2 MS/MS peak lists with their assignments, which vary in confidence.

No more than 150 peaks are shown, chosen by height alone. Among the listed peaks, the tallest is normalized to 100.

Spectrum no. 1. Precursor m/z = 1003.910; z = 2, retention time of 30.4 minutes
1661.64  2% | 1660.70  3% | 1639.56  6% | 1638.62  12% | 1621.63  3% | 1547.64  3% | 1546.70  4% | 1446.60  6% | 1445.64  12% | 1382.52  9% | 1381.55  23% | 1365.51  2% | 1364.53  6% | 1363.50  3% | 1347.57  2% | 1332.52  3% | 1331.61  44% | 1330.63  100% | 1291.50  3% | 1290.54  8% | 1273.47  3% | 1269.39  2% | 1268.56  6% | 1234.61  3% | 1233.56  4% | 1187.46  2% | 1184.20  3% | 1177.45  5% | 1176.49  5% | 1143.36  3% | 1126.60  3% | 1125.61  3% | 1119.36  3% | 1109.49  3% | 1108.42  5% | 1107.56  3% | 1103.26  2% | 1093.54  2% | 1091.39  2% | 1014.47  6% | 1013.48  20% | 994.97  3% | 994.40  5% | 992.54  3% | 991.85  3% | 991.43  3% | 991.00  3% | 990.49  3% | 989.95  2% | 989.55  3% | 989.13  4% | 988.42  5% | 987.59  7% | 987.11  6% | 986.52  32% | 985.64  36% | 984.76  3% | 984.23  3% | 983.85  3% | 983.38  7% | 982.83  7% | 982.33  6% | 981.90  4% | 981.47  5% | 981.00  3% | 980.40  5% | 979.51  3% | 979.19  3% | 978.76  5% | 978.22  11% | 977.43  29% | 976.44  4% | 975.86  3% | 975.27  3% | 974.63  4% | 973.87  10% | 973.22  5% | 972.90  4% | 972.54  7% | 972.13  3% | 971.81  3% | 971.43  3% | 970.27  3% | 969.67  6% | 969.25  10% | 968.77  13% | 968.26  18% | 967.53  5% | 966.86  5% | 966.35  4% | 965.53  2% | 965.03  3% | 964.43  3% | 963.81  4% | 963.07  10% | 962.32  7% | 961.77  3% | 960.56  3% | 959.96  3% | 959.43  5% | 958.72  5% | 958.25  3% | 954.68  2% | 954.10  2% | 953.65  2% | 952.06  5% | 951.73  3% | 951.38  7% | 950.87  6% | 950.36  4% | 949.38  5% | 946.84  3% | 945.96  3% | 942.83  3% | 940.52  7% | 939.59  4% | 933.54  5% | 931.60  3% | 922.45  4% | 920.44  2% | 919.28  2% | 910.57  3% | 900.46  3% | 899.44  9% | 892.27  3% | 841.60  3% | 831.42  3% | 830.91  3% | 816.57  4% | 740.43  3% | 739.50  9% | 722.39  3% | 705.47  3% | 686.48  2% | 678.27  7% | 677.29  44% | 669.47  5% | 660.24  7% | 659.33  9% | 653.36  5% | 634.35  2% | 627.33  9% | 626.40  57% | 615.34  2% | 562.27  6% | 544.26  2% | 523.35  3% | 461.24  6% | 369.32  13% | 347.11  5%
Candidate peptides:
#1 [Carbamidomethyl]-C[Carbamidomethyl]ENTDPGYNC[Carbamidomethyl]LPC[Carbamidomethyl]PPR, probability 60%
#2 C[Carbamidomethyl]E[Carbamidomethyl]NTDPGYNC[Carbamidomethyl]LPC[Carbamidomethyl]PPR, probability 15%
#3 anything else, probability 25%
Fragment annotation for the first candidate: b2+ (347.11); y3+ (369.32); b3+ (461.24); b4-H2O+ (544.26); b4+ (562.27); y5+ (626.40); y5+ M+1 (627.33); b5-H2O+ (659.33); b5+ (677.29); b5+ M+1 (678.27); y6-NH3+ (722.39); y6+ (739.50); y6+ M+1 (740.43); y7+ (899.44); y7+ M+1 (900.46); b8-H2O+ (976.44); b8-NH3+ (977.43); b8+ (994.40); y8+ (1013.48); y8+ M+1 (1014.47); b9-NH3+ (1091.39); b9+ (1108.42); b9+ M+1 (1109.49); y9+ (1176.49); y9+ M+1 (1177.45); y10+ (1233.56); y10+ M+1 (1234.61); y11+ (1330.63); y11+ M+1 (1331.61); b11-H2O+ (1363.50); b11-NH3+ (1364.53); b11-NH3+ M+1 (1365.51); b11+ (1381.55); b11+ M+1 (1382.52); y12+ (1445.64); y12+ M+1 (1446.60); y13+ (1546.70); y13+ M+1 (1547.64); b13-NH3+ (1621.63); b13+ (1638.62); b13+ M+1 (1639.56); y14+ (1660.70); y14+ M+1 (1661.64)

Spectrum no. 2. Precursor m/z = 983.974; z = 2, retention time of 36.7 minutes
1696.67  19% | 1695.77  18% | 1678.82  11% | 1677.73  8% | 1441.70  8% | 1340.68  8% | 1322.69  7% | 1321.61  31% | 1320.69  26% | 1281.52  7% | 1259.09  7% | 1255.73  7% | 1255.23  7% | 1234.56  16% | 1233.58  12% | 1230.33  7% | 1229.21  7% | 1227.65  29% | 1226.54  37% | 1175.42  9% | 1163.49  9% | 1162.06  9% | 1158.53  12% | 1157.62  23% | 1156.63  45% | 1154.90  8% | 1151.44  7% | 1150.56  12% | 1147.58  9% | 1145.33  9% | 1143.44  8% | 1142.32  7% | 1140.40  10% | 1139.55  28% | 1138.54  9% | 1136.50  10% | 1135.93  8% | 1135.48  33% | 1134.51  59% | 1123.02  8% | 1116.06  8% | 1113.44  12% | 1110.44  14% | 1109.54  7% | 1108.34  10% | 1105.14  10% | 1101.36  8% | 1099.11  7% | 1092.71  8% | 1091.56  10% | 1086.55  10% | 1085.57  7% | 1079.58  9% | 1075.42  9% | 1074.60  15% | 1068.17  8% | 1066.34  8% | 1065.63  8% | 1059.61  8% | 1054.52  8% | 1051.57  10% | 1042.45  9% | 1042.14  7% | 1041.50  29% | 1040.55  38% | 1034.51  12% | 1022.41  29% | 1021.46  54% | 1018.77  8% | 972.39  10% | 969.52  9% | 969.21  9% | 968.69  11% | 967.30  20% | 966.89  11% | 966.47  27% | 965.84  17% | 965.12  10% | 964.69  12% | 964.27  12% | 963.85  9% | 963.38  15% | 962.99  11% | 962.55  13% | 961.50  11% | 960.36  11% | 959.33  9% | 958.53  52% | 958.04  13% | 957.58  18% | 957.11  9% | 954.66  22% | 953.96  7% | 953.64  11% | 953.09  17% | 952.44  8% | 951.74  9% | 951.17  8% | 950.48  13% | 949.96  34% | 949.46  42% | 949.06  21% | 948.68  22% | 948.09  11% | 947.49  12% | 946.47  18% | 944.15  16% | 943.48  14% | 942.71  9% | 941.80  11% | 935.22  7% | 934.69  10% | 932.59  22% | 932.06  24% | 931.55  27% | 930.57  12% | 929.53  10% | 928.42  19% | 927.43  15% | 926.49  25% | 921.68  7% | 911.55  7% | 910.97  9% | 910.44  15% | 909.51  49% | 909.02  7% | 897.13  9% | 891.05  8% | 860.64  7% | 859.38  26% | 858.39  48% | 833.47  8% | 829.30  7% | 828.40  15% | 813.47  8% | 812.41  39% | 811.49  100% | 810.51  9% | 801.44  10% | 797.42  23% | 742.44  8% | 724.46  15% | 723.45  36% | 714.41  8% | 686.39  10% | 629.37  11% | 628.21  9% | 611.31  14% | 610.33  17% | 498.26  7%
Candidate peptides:
#1 EGPYSISVLYGD[Carbamidomethyl]EEVPR, probability 15%
#2 EGPYSISVLYGDE[Carbamidomethyl]EVPR, probability 10%
#3 EGPYSISVLYGDEE[Carbamidomethyl]VPR, probability 10%
#4 anything else, probability 65%
Fragment annotation for the first candidate: y5+ or b6-H2O+ (629.37); y6+ (801.44); b8+ (833.47); y7+ (858.39); y7+ M+1 (859.38); y15++ (891.05); b9-H2O+ (928.42); b9-H2O+ M+1 (929.53); b9+ (946.47); b9+ M+1 (947.49); y8+ (1021.46); y8+ M+1 (1022.41); b10-H2O+ (1091.56); b10-H2O+ M+1 (1092.71); y9+ (1134.51); y9+ M+1 (1135.48); y10+ (1233.58); y11+ (1320.69); b15-H2O+ (1677.73); b15+ (1695.77); b15+ M+1 (1696.67)

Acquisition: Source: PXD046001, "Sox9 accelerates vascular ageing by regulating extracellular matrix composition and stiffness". Biological source: Homo sapiens. Cells produced ECM on gelatin-coated plates with ascorbate, decellularized with Triton/NH4OH, acetone precipitated, deglycosylated (GAG lyases, PNGaseF), reduced, alkylated, trypsin digested; nanoLC C18 50 cm, 60 min gradient, Orbitrap Fusion Lumos, label-free DDA. Conditions of this sample: strain: primary aortic vascular smooth muscle cells; material: decellularized extracellular matrix; genotype: control; cell state: replicatively senescent (late passage). Digested with trypsin. Instrument of acquisition: Orbitrap Fusion Lumos. Fragment m/z values are accurate only to about 0.5.